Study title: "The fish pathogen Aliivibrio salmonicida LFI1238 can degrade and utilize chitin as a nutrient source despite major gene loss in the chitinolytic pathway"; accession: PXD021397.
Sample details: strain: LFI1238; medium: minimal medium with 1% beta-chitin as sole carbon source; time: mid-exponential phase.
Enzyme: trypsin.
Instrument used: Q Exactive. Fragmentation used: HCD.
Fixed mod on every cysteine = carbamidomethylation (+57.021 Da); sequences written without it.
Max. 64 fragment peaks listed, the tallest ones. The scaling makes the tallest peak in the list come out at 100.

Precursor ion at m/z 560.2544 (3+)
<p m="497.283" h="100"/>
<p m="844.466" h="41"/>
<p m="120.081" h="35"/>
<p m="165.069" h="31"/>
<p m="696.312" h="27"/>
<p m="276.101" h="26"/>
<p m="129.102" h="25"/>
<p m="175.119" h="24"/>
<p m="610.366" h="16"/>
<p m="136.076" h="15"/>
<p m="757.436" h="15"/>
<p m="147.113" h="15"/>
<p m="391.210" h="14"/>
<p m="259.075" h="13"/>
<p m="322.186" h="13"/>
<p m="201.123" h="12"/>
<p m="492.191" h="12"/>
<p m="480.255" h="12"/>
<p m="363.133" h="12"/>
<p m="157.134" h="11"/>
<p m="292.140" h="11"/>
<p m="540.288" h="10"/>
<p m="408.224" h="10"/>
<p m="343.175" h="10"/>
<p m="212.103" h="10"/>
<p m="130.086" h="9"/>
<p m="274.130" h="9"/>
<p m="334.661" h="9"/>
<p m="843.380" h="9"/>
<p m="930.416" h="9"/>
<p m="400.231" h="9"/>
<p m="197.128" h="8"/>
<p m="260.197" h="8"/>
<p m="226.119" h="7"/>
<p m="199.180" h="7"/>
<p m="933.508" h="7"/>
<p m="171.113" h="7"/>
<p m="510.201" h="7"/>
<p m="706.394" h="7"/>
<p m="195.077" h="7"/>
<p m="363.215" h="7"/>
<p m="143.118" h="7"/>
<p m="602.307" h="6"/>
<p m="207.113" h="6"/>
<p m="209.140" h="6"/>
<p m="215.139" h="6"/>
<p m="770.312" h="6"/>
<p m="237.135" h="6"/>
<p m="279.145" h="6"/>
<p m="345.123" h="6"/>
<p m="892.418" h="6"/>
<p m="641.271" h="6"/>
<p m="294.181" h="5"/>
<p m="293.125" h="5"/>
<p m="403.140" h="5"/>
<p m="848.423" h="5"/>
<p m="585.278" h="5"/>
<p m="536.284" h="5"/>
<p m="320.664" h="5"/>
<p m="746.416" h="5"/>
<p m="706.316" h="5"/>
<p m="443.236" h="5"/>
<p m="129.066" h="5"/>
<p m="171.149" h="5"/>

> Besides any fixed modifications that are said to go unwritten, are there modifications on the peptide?
Yes, record oxidation on M7.

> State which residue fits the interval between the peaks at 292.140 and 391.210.
The gap comes to 99.070. The residue that fits is valine (V), residue mass 99.068.

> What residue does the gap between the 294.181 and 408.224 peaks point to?
The difference is 114.043, which corresponds to asparagine (N), residue mass 114.043.

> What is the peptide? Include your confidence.
GPHVPNM(+15.99)SFCQNFK
Confidence in the match: 0.99

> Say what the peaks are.
147.113 (y1) | 294.181 (y2) | 408.224 (y3) | 536.284 (y4) | 696.312 (y5) | 843.380 (y6) | 930.416 (y7) | 292.140 (b3) | 391.210 (b4) | 602.307 (b6) | 129.102 (y1-H2O) | 130.086 (y1-NH3) | 274.130 (b3-H2O) | 585.278 (b6-NH3) | 363.215 (a4) | 403.140 (CQN internal) | 120.081 (immonium F)

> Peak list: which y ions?
y1, y2, y3, y4, y5, y6 and y7.

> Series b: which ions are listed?
b3, b4 and b6.